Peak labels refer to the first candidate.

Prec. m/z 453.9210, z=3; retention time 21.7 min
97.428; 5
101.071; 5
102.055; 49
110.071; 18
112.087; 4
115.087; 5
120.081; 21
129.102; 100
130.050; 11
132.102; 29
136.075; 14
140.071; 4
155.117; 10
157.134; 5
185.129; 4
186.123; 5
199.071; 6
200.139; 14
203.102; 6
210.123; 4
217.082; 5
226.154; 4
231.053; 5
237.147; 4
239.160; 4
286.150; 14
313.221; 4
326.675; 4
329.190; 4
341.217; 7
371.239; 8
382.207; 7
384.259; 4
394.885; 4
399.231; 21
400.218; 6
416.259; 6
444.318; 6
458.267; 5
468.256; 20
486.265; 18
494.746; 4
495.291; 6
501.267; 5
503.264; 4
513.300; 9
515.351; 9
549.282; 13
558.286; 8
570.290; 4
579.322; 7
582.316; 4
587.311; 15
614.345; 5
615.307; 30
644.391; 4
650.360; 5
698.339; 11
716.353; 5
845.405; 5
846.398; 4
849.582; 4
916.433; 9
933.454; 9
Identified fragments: 132.102 -> y1 +L, 444.318 -> y4 +KAL, 515.351 -> y5 +A, 644.391 -> y6 +E, 286.150 -> b2 +RE, 399.231 -> b3 +I, 486.265 -> b4 +S, 615.307 -> b5 +E, 716.353 -> b6 +T, 845.405 -> b7 +E, 916.433 -> b8 +A, 558.286 -> b10^2+ +KA, 382.207 -> b3-NH3, 468.256 -> b4-H2O, 698.339 -> b6-H2O, 549.282 -> b10-H2O^2+, 371.239 -> a3, 458.267 -> a4, 587.311 -> a5, 313.221 -> int(KAL), 384.259 -> int(AKAL), 400.218 -> int(EAKA), 102.055 -> E immonium, 112.087 -> R-NH3 immonium
Assignment: REISETEAKALL (prob. 99%)
Chemical formula: C58H102N16O21
Precursor error: +0.5 ppm
Explained intensity: 46%
Cleavages seen: 9 of 11
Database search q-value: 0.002
Protein: Transcription factor E3 (TFE3, P19532)
Location: 331-342

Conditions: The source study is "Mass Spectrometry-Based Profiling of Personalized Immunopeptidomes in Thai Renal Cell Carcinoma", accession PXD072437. Material from Homo sapiens was analysed. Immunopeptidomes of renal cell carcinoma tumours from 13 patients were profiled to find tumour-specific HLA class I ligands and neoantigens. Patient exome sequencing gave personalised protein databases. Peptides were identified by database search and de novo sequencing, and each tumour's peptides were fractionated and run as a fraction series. The sample: material: kidney tumour tissue; clinical group: renal cell carcinoma; extract: HLA class I immunopeptides (W6/32 immunoprecipitation); fraction: 3. Undigested sample; no protease applied. The mass spectrometer used for acquisition was Q Exactive HF.